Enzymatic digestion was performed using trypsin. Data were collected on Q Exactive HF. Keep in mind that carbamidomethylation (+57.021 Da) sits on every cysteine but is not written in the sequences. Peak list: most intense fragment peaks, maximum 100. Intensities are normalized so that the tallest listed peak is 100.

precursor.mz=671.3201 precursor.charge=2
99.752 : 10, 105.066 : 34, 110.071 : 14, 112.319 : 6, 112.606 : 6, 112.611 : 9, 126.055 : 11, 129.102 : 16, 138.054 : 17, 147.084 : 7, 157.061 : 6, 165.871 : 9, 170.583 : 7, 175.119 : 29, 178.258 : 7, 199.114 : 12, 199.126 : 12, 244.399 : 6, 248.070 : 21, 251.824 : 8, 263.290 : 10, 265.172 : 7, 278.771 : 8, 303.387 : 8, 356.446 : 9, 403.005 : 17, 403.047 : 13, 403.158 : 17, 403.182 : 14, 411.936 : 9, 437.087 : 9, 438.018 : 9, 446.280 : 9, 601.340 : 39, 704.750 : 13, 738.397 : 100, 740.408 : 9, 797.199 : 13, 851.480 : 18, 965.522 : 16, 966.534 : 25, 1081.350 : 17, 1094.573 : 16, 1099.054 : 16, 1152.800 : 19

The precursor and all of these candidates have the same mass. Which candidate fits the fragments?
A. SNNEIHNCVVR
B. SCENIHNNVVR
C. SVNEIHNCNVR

B, sequence SCENIHNNVVR.

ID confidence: secure
Peak labels:
  110.071 imm H
  175.119 y1
  248.070 b2
  601.340 y5
  738.397 y6
  851.480 y7
  965.522 y8
  1094.573 y9